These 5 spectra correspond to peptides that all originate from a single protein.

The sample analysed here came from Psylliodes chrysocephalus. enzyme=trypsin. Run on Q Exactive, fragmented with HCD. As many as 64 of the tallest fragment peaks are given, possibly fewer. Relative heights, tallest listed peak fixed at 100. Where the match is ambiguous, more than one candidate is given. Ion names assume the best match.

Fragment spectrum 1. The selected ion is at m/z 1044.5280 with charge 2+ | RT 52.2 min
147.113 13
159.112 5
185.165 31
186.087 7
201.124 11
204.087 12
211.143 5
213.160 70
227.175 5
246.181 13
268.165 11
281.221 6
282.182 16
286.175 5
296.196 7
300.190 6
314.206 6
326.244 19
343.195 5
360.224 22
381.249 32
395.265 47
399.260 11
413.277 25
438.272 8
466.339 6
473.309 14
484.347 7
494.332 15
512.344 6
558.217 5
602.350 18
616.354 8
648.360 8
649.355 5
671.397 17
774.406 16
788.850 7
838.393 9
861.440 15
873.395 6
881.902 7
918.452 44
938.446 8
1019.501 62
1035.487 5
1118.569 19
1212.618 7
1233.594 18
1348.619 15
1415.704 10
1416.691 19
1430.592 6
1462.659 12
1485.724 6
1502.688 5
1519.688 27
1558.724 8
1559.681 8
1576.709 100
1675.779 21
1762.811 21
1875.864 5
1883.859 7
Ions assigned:
147.113  y1
185.165  a2
201.124  internal LS
213.160  b2
227.175  internal LL
246.181  y2
282.182  internal LSV-H2O
296.196  internal LLS-H2O
300.190  internal LSV
314.206  internal LLS
326.244  b3
343.195  y3-NH3
360.224  y3
395.265  b4-H2O
413.277  b4
473.309  y4
484.347  a5
494.332  b5-H2O
512.344  b5
602.350  y5
774.406  y7
788.850  y16(2+)
838.393  y17(2+)
873.395  y18-NH3(2+)
881.902  y18(2+)
918.452  y9
938.446  y19(2+)
1019.501  y10
1118.569  y11
1233.594  y12
1348.619  y13
1462.659  y14
1519.688  y15
1559.681  y16-NH3
1576.709  y16
1675.779  y17
1762.811  y18
Candidate: VLLSVGGNDDVTGSGDELNVK (0.99)

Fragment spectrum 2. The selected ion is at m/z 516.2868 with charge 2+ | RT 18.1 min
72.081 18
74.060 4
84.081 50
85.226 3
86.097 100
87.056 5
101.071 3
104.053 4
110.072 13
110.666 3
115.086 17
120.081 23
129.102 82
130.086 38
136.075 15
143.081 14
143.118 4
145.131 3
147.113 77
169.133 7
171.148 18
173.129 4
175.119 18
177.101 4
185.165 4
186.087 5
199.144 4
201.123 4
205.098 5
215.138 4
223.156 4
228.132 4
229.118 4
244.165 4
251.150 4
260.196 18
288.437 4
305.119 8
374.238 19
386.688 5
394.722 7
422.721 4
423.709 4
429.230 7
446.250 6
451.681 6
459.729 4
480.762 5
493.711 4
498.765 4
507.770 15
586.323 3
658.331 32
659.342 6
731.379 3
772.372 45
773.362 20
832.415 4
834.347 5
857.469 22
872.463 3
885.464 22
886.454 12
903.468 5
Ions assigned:
84.081  immonium K-NH3
86.097  immonium L/I
87.056  immonium N
115.086  a2
120.081  immonium F
129.102  y1-H2O
130.086  y1-NH3
143.081  b2
147.113  y1
228.132  internal NL
260.196  y2
374.238  y3
386.688  b7(2+)
429.230  b4-NH3
446.250  b4
480.762  y8(2+)
507.770  p-NH3(2+)
586.323  y5
658.331  b6
772.372  b7
872.463  y7-NH3
885.464  b8
Candidate: AAFRPDNLK (0.98)

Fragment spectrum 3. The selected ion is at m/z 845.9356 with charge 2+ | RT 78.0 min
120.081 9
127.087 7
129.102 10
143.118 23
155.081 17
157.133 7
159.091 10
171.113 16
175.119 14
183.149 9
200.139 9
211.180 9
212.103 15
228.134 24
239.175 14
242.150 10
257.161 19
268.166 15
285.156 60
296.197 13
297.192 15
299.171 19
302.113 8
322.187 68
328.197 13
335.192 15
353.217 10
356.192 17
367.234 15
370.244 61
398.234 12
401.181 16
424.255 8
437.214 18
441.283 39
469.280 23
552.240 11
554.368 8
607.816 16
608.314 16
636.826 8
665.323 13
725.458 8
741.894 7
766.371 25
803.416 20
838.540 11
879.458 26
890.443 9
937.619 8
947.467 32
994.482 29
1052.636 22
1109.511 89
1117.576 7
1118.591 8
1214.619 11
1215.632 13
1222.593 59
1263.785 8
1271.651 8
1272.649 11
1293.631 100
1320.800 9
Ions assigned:
120.081  immonium F
143.118  a2
171.113  b2
175.119  y1
200.139  a3
228.134  b3
242.150  internal GIA
257.161  a4
285.156  b4
299.171  internal GGIA
322.187  y2
437.214  y3
441.283  a6
469.280  b6
552.240  y4
665.323  y5
766.371  y6
879.458  y7
994.482  y8
1109.511  y9
1222.593  y10
1293.631  y11
Candidate: GLGGIAIDDLTLDDFR (0.99)
Likely interfering peptide: KLGVVDLLVDPLGPGLGSPEEITSK (3+), giving y3 335.192, b7 725.458, y7 803.416, b8 838.540, y8 890.443, y9 947.467, b10 1052.636, y11 1117.576, y12 1214.619, y13 1271.651

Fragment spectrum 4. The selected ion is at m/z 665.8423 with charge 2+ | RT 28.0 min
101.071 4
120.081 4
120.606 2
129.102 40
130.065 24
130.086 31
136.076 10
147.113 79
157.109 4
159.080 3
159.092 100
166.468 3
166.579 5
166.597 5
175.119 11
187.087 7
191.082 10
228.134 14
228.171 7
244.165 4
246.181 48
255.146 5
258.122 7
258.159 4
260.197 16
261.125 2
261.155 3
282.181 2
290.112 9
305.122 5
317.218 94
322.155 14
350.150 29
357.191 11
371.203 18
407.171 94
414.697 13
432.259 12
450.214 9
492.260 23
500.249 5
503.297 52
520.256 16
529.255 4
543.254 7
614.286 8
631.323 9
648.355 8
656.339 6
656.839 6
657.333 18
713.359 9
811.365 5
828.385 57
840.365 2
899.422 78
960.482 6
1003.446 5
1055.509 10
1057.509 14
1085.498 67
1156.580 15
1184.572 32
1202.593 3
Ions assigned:
129.102  y1-H2O
130.086  y1-NH3
147.113  y1
159.092  immonium W
228.171  y2-H2O
246.181  y2
258.122  internal AW
357.191  internal AWV
371.203  b3
414.697  b7(2+)
432.259  y3
450.214  b8(2+)
500.249  b4
503.297  y4
529.255  y9-H2O(2+)
543.254  b9(2+)
614.286  b5
656.839  p-H2O(2+)
657.333  p-NH3(2+)
713.359  b6
811.365  b7-NH3
828.385  b7
899.422  b8
960.482  y8
1057.509  a9
1085.498  b9
1156.580  a10
1184.572  b10
Candidate: RVDENVDAWVK (0.99)

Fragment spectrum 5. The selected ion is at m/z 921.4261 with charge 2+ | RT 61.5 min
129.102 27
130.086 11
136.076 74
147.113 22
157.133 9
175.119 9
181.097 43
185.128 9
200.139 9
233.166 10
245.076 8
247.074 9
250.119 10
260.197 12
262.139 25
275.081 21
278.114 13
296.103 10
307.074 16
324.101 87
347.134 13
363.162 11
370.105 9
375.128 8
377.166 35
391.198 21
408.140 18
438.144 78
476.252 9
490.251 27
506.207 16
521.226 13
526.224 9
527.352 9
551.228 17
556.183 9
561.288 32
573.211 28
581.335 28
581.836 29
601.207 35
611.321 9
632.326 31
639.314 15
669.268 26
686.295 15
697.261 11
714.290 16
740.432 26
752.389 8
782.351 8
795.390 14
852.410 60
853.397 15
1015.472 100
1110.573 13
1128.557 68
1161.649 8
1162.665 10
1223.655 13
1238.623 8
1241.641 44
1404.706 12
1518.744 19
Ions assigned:
129.102  y1-H2O
130.086  y1-NH3
136.076  immonium Y
147.113  y1
157.133  internal AI-CO
185.128  internal AI
250.119  internal NY-CO
262.139  y2
275.081  internal C[Carbamidomethyl]N
278.114  internal NY
296.103  a2
324.101  b2
377.166  y3
391.198  internal NYL
438.144  b3
490.251  y4
551.228  internal C[Carbamidomethyl]NYL
561.288  y5
573.211  a4
601.207  b4
632.326  y6
686.295  a5
697.261  b5-NH3
714.290  b5
795.390  y7
852.410  y8
1015.472  y9
1128.557  y10
1241.641  y11
1404.706  y12
1518.744  y13
Candidate: YC[Carbamidomethyl]NYLIYGYAAIDDK (0.99)

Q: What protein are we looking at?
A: GH18 domain-containing protein (PSYICH_LOCUS14919, A0A9P0D8C6).

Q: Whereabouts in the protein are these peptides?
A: YCNYLIYGYAAIDDK (51-65), VLLSVGGNDDVTGSGDELNVK (98-118), AAFRPDNLK (203-211), RVDENVDAWVK (268-278), GLGGIAIDDLTLDDFR (399-414).

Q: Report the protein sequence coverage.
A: 17%, that is 72 of 432 residues.